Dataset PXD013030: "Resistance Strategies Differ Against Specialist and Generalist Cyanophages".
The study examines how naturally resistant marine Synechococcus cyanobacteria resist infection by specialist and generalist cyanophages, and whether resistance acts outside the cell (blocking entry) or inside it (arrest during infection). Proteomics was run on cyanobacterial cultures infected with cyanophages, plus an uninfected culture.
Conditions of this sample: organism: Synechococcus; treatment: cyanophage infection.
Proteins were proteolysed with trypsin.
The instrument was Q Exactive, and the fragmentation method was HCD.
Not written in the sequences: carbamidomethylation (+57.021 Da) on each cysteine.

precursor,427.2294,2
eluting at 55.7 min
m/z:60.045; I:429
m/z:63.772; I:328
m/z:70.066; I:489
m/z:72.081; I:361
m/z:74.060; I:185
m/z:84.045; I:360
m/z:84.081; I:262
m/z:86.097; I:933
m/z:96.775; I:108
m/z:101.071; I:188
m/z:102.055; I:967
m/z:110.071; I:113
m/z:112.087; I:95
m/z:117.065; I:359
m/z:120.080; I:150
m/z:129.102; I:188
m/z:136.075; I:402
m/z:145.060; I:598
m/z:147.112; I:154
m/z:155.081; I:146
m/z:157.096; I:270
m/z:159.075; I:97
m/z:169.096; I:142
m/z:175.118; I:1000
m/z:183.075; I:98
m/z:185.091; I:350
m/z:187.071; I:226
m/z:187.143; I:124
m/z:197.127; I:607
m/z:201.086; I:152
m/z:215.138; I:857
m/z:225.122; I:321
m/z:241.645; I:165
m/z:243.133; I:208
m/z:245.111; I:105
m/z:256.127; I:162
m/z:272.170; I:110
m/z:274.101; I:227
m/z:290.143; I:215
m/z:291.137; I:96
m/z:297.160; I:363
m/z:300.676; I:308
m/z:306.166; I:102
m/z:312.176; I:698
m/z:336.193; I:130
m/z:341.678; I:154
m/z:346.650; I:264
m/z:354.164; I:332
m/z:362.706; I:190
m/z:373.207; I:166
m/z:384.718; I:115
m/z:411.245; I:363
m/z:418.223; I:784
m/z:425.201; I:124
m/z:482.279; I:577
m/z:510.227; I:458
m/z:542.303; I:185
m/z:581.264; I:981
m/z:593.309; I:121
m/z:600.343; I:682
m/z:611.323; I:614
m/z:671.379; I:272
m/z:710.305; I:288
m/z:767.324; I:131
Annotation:
y1	175.118
y2	312.176
y3	411.245
y4	482.279
y4++	241.645
y5	611.323
y5++	306.166
y6++	362.706
b2	243.133
y5-H2O	593.309
y5-H2O++	297.160
b2-H2O	225.122
b3-H2O	354.164
b4-H2O	425.201
a1	102.055
a2	215.138
prec-H2O++	418.223
EA-H2O internal	183.075
EA internal	201.086
imm. V	72.081
imm. E-H2O	84.045
imm. L/I	86.097
imm. H	110.071
imm. R-NH3	112.087
Assignment: ELEAVHR, very strong, 99%
PTMs: none
Calculated mass: 852.4454 Da
Share of listed intensity explained: 48%
Cleavages seen: 6 of 6
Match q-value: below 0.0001
Observed mass: 852.444 Da
Order not fixed by the main ion series: none